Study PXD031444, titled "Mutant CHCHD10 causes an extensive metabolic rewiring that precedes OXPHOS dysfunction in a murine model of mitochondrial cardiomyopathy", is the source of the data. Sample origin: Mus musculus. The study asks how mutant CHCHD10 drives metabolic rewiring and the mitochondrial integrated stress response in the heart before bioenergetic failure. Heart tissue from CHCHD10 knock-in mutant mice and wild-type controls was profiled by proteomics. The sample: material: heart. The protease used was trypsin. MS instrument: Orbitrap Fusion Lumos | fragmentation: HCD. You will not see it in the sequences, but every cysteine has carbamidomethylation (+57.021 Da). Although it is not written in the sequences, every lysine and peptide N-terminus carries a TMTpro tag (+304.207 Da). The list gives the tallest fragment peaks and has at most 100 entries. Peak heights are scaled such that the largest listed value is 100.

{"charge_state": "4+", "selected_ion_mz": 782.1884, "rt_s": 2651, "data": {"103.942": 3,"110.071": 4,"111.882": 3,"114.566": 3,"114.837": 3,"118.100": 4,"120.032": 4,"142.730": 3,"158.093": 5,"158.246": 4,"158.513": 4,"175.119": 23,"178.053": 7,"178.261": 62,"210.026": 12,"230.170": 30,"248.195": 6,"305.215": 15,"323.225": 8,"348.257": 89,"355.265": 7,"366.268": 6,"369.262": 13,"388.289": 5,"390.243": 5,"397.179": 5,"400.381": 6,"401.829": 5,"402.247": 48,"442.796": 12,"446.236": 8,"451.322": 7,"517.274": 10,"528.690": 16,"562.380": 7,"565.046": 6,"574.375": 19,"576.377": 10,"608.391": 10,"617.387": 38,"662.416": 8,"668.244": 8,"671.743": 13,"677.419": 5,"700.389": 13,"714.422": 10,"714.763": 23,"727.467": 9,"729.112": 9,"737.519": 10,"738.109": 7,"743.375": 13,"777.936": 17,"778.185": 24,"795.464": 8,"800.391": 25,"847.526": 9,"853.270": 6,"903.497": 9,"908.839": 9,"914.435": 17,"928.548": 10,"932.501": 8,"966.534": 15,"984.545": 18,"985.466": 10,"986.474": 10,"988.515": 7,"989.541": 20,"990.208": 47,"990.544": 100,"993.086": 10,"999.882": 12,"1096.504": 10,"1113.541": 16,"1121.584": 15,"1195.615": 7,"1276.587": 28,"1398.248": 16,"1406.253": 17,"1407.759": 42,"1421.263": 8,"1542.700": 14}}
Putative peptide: KFPGIKHEYQANGPEDLNR (near certain)
Calculated monoisotopic mass: 3124.7240 Da; Mass error: +0.2 ppm; Share of listed intensity explained: 41%; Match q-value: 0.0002; Species: Mus musculus; Measured neutral mass: 3124.724 Da; Order not fixed by the main ion series: P3-I5, P14-E15, L17-N18
Assignments: 110.071 (imm H) | 158.093 (y1-NH3+) | 175.119 (y1+) | 305.215 (tag ion) | 369.262 (b1++) | 402.247 (y3+) | 442.796 (b2++) | 517.274 (y4+) | 528.690 (b6+++) | 574.375 (b7+++) | 576.377 (b5++) | 617.387 (b8+++) | 671.743 (b9+++) | 714.422 (b10+++) | 714.763 (b10+++ isotope) | 737.519 (b1+) | 738.109 (b11+++) | 743.375 (y6+) | 777.936 (precursor-NH3++++) | 778.185 (precursor-NH3++++ isotope) | 800.391 (y7+) | 908.839 (b16+++) | 914.435 (y8+) | 984.545 (b18+++) | 985.466 (y9+) | 986.474 (y9+ isotope) | 1096.504 (y10-NH3+) | 1113.541 (y10+) | 1121.584 (y17++) | 1276.587 (y11+) | 1542.700 (y13+)